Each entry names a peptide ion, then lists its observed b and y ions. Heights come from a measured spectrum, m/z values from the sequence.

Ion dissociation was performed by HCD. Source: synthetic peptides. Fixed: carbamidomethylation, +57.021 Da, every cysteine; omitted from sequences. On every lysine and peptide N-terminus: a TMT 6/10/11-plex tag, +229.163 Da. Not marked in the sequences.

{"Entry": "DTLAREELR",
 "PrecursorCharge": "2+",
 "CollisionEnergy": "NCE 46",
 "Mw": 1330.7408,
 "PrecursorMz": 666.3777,
 "mzs": [175.119,288.203,345.197,393.737,417.246,443.759,446.245,494.283,522.780,546.288,559.329,579.322,630.366,786.467,915.510,987.558,1044.552],
 "intensities": [10000,7202,4700,700,1500,200,4399,900,500,1300,4700,200,3301,500,200,200,300],
 "ion": ["y1","y2","b1","b5 2+","y3","y7 2+","b2","y8 2+","b7 2+","y4","b3","b8 2+","b4","b5","b6","y8","b7"]}

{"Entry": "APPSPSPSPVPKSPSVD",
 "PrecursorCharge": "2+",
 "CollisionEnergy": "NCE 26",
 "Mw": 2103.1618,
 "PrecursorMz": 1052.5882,
 "mzs": [301.207,398.260,582.345,761.919,766.430,800.977,805.435,844.493,902.488,936.535,950.514,958.541,986.069,1146.636,1154.662,1338.747,1522.831,1803.969],
 "intensities": [1400,200,600,200,300,700,200,1300,10000,300,200,1300,1200,900,200,200,200,200],
 "ion": ["b1","b2","b4","y13 2+","b6","b12 2+","y14 2+","b13 2+","y16 2+","b15 2+","b8","y7","b16 2+","b10","y9","y11","y13","y16"]}

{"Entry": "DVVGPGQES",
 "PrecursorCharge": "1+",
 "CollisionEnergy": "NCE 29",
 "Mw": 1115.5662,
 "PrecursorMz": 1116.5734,
 "mzs": [345.197,363.151,444.266,517.225,543.334,574.247,600.355,673.315,697.408,754.430,772.384,882.488,1011.531],
 "intensities": [2200,100,4600,1400,10000,1600,4700,800,300,700,200,1600,2100],
 "ion": ["b1","y3","b2","y5","b3","y6","b4","y7","b5","b6","y8","b7","b8"]}

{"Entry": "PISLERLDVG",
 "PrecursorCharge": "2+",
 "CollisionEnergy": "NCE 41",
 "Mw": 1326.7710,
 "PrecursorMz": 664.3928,
 "mzs": [175.108,327.223,440.307,463.287,519.829,527.339,559.320,577.343,626.877,640.423,688.362,769.466,801.446,888.479,1001.563],
 "intensities": [700,300,3999,2300,300,6001,3601,10000,500,6401,1200,4800,1000,4299,2600],
 "ion": ["y2","b1","b2","b6 2+","b7 2+","b3","y5","b8 2+","b9 2+","b4","y6","b5","y7","y8","y9"]}

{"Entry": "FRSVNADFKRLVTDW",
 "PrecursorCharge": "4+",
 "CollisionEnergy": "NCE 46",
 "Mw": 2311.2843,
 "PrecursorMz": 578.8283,
 "mzs": [205.097,267.173,310.690,320.124,360.224,377.239,417.245,421.172,452.764,508.629,510.277,533.340,573.845,583.811,598.358,620.372,646.025,647.379,703.405,704.893,740.411,762.440,789.425,833.483,890.483,904.520,1019.547],
 "intensities": [3000,3799,1200,1700,300,1899,2400,100,1500,2400,10000,300,300,600,400,300,200,1500,400,700,400,400,400,200,300,200,600],
 "ion": ["y1","b2 2+","b3 2+","y2","b4 2+","b1","b5 2+","y3","b6 2+","b9 3+","b7 2+","b2","y7 2+","b8 2+","b11 3+","b3","y14 3+","y8 2+","b14 3+","y9 2+","y10 2+","b9 2+","y6","b5","y13 2+","b6","b7"]}

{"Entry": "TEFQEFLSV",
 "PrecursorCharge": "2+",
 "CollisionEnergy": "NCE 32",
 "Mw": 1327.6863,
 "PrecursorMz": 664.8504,
 "mzs": [118.086,205.118,318.202,331.218,460.260,607.329,735.387,864.430,1011.498,1124.583],
 "intensities": [500,3201,200,100,900,1899,2500,10000,5801,1400],
 "ion": ["y1","y2","y3","b1","b2","b3","b4","b5","b6","b7"]}

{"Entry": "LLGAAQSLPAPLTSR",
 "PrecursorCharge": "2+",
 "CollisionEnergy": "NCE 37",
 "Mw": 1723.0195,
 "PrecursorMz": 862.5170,
 "mzs": [175.119,262.151,343.254,363.199,456.338,476.283,513.360,573.336,584.397,644.373,655.434,741.425,783.493,854.509,870.525,941.541,983.609,1069.600,1080.661,1140.637,1151.699,1211.674,1268.696,1361.835,1381.780],
 "intensities": [2300,600,10000,800,4700,200,3201,2300,4199,500,2900,6099,2900,2000,3999,2400,3401,1899,300,2800,1400,1300,5698,100,5098],
 "ion": ["y1","y2","b1","y3","b2","y4","b3","y5","b4","y6","b5","y7","b6","y8","b7","y9","b8","y10","b9","y11","b10","y12","y13","b12","y14"]}

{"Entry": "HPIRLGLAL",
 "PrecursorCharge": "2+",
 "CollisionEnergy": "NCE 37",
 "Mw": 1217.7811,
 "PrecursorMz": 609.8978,
 "mzs": [132.102,203.139,367.229,423.779,452.290,464.282,486.329,508.832,544.351,577.366,642.430,755.514,852.567,903.573,1016.657],
 "intensities": [400,600,6299,200,300,200,500,700,1400,400,300,200,10000,100,100],
 "ion": ["y1","y2","b1","b5 2+","b6 2+","b2","y5","b7 2+","b8 2+","b3","y6","y7","y8","b6","b7"]}

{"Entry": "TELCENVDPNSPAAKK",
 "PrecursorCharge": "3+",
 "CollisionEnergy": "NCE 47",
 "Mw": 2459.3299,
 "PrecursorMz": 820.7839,
 "mzs": [331.218,367.270,376.276,402.789,460.260,486.834,530.350,573.345,587.371,635.898,693.411,733.375,733.534,804.571,862.418,875.608,972.661,976.461,1059.693,1075.529,1190.556,1270.788],
 "intensities": [2900,100,2800,100,10000,1000,400,4600,200,600,100,2800,800,700,2500,400,900,2000,300,300,500,300],
 "ion": ["b1","y2 2+","y1","y3 2+","b2","y5 2+","y6 2+","b3","y7 2+","y8 2+","y9 2+","b4","y2","y3","b5","y4","y5","b6","y6","b7","b8","y8"]}

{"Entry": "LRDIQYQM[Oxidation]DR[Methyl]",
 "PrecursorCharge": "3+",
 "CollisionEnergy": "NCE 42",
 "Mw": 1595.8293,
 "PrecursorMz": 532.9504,
 "mzs": [189.135,250.181,304.162,307.695,343.254,364.237,428.266,451.197,499.355,509.798,573.827,579.255,614.382,727.466,742.319,855.525,1018.588],
 "intensities": [10000,1200,1500,7002,800,700,3101,200,100,1600,1801,200,500,400,200,500,200],
 "ion": ["y1","b2 2+","y2","b3 2+","b1","b4 2+","b5 2+","y3","b2","b6 2+","b7 2+","y4","b3","b4","y5","b5","b6"]}

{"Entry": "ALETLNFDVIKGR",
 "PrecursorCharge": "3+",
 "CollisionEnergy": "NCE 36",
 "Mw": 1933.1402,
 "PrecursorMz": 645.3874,
 "mzs": [175.119,232.140,295.203,301.207,351.745,401.279,414.291,458.793,532.327,543.334,589.398,644.382,696.414,702.482,757.466,760.935,801.551,817.477,852.011,871.509,880.522,916.578,1018.577,1063.646,1133.604,1177.689,1232.672,1290.773,1345.756,1391.821,1520.863],
 "intensities": [1250,625,312,2031,625,10000,1250,469,469,2656,469,3281,1406,625,2031,781,1094,1562,312,1875,1406,1250,312,781,3438,938,469,312,156,469,156],
 "ion": ["y1","y2","y3 2+","b1","y4 2+","y5 2+","b2","y6 2+","y7 2+","b3","y3","b4","y10 2+","y4","b5","y11 2+","y5","y12 2+","b11 2+","b6","b12 2+","y6","b7","y7","b8","y8","b9","y9","b10","y10","y11"]}

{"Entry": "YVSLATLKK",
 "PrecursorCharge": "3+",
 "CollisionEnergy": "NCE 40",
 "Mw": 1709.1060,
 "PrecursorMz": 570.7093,
 "mzs": [367.270,376.276,393.234,423.812,474.336,492.302,509.855,566.397,579.334,609.913,659.447,667.926,692.418,733.534,763.455,864.503,947.665,977.587,1018.703,1131.786,1218.819,1317.887],
 "intensities": [1000,6299,10000,1100,2500,5098,2600,2000,5200,6099,5498,1899,3501,2600,4299,2500,2800,1200,3201,1000,1700,300],
 "ion": ["y2 2+","y1","b1","y3 2+","y4 2+","b2","y5 2+","y6 2+","b3","y7 2+","y8 2+","b8 2+","b4","y2","b5","b6","y4","b7","y5","y6","y7","y8"]}

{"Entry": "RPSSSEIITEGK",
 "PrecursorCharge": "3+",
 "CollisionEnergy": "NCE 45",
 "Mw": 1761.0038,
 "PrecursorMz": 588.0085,
 "mzs": [193.639,217.152,285.682,329.198,372.714,376.276,386.271,433.297,437.235,493.777,550.319,553.319,562.340,640.351,657.388,663.387,744.420,776.472,873.463,986.547,1099.631],
 "intensities": [206,206,103,412,1134,1959,1959,6802,10000,1443,309,619,3298,825,206,5054,721,1237,7217,1031,103],
 "ion": ["b1 2+","y2 2+","b3 2+","b4 2+","b5 2+","y1","b1","y2","b6 2+","b7 2+","b8 2+","y8 2+","y3","y10 2+","b4","y4","b5","y5","b6","b7","b8"]}